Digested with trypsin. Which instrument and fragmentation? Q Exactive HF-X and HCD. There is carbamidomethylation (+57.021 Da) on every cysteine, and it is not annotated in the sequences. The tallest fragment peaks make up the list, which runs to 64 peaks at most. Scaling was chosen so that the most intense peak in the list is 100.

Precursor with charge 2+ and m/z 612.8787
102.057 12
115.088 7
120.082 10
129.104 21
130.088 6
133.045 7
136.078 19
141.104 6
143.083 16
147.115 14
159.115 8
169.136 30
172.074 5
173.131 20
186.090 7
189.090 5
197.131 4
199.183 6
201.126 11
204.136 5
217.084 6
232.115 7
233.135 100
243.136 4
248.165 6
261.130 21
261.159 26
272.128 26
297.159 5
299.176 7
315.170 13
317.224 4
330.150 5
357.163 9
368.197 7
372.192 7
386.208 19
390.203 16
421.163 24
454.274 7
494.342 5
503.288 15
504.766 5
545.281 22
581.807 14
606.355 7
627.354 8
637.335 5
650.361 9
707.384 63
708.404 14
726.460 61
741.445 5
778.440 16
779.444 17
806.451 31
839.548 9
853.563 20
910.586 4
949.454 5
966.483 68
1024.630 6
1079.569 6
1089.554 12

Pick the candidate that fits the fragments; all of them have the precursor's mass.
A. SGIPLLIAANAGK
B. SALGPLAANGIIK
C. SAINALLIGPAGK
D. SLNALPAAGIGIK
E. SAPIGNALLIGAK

D, sequence SLNALPAAGIGIK. In terms of matched b and y ions, the counts are 2 for A, 1 for B, 4 for C, 9 for D and 1 for E.

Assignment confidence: confident
Fragment ions: y1+ = 147.12; y3+ = 317.22; y8+ = 726.46; y9+ = 839.55; y10+ = 910.59; y11+ = 1024.63; b2+ = 201.13; b3+ = 315.17; b4+ = 386.21; y1-H2O+ = 129.10; y1-NH3+ = 130.09; b3-H2O+ = 297.16; b4-H2O+ = 368.20; b7-NH3+ = 650.36; a2+ = 173.13